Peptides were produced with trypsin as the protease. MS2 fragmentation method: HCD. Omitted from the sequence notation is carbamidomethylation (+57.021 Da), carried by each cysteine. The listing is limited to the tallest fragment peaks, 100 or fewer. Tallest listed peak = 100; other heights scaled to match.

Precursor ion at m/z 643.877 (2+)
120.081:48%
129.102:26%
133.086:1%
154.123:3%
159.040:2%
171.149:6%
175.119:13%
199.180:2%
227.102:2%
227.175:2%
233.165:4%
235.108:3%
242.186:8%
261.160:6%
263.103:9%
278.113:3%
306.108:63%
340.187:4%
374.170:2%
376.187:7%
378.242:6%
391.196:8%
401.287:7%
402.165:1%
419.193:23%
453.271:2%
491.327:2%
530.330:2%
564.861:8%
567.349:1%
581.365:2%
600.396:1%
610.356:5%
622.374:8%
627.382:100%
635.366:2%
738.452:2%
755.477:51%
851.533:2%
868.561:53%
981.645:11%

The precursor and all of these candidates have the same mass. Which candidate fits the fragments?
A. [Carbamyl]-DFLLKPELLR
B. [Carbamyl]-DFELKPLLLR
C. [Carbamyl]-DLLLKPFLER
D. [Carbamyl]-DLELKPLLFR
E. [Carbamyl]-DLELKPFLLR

A, i.e. [Carbamyl]-DFLLKPELLR.

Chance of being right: 85%
Matched peaks:
120.081,imm(F)
159.040,b(1)
175.119,y(1)
199.180,internal LL-CO
227.102,internal PE
227.175,internal LL
233.165,internal FL-CO
242.186,internal LK
261.160,internal FL
278.113,a(2)
306.108,b(2)
340.187,internal PEL
378.242,y(6)++
391.196,a(3)
401.287,y(3)
419.193,b(3)
453.271,internal PELL
491.327,y(8)++
530.330,y(4)
564.861,y(9)++
610.356,y(5)-NH3
627.382,y(5)
635.366,p-NH3++
738.452,y(6)-NH3
755.477,y(6)
851.533,y(7)-NH3
868.561,y(7)
981.645,y(8)